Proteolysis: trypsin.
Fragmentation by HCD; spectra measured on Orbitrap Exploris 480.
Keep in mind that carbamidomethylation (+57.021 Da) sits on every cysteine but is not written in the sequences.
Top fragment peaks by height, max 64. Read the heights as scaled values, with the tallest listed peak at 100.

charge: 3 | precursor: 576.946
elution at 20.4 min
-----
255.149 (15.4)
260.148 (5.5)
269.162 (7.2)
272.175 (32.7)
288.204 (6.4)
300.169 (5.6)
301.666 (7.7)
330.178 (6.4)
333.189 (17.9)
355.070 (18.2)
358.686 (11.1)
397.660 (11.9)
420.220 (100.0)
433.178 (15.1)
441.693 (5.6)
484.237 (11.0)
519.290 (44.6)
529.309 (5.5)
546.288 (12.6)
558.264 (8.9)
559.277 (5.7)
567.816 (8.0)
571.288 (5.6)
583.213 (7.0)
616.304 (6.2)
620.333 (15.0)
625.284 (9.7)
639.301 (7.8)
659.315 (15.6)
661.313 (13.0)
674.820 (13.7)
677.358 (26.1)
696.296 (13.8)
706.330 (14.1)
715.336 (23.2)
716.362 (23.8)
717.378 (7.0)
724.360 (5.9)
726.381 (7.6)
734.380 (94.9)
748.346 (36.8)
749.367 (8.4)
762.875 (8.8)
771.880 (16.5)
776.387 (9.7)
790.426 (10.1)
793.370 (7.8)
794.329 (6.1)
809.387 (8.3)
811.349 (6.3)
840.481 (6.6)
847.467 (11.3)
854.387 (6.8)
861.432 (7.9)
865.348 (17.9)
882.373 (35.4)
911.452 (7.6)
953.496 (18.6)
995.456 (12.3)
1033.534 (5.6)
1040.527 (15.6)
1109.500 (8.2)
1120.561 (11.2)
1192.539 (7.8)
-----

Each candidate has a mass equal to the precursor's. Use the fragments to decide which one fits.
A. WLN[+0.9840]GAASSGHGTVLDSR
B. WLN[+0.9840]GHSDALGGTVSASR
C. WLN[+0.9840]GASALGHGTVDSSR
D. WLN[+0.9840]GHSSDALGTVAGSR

Best fit: B

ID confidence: fairly confident
Annotated peaks:
y3	333.19
y4	420.22
y5	519.29
y5++	260.15
y6	620.33
y7	677.36
y8	734.38
y9	847.47
y11	1033.53
y12	1120.56
y15++	715.34
y16++	771.88
b2	300.17
b8	882.37
b8++	441.69
b9	995.46
b11	1109.50
y6-H2O++	301.67
y7-H2O++	330.18
y8-H2O	716.36
y8-H2O++	358.69
y15-H2O++	706.33
y16-H2O++	762.88
b7-NH3++	397.66
b8-NH3	865.35
b8-NH3++	433.18
b12-H2O	1192.54
a2	272.18